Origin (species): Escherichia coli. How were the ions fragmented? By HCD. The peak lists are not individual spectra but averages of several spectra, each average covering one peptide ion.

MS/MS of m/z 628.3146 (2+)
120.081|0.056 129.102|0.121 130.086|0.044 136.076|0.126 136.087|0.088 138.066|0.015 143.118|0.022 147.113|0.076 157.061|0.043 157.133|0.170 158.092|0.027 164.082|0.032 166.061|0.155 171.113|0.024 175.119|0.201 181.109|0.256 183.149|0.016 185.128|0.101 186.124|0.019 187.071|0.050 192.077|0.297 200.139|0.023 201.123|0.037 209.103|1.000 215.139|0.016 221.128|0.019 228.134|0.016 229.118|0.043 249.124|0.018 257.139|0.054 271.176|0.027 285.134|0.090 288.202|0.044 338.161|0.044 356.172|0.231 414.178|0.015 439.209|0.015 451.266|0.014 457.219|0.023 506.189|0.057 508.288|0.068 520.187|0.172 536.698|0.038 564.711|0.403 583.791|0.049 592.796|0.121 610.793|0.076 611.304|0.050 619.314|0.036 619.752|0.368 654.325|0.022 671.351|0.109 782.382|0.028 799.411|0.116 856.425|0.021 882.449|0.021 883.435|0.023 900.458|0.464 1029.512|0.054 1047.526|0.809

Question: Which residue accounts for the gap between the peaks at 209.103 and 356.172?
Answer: The interval measures 147.069 and matches phenylalanine (F), residue mass 147.068.

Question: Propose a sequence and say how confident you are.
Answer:
1. AHFTQYGYLR	99%

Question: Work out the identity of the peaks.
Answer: 175.119 (y_1); 288.202 (y_2); 451.266 (y_3); 508.288 (y_4); 671.351 (y_5); 799.411 (y_6); 900.458 (y_7); 1047.526 (y_8); 592.796 (y_9(2+)); 209.103 (b_2); 356.172 (b_3); 457.219 (b_4); 158.092 (y_1-NH3); 271.176 (y_2-NH3); 654.325 (y_5-NH3); 782.382 (y_6-NH3); 882.449 (y_7-H2O); 883.435 (y_7-NH3); 1029.512 (y_8-H2O); 583.791 (y_9-H2O(2+)); 338.161 (b_3-H2O); 439.209 (b_4-H2O); 181.109 (a_2); 619.314 (p-H2O(2+)); 221.128 (int. FT-CO); 249.124 (int. FT); 257.139 (int. HF-CO); 285.134 (int. HF); 120.081 (immonium F); 136.076 (immonium Y)

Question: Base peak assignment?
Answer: The peak at m/z 209.103 belongs to b_2, i.e. the first 2 residues (AH), charge 1+.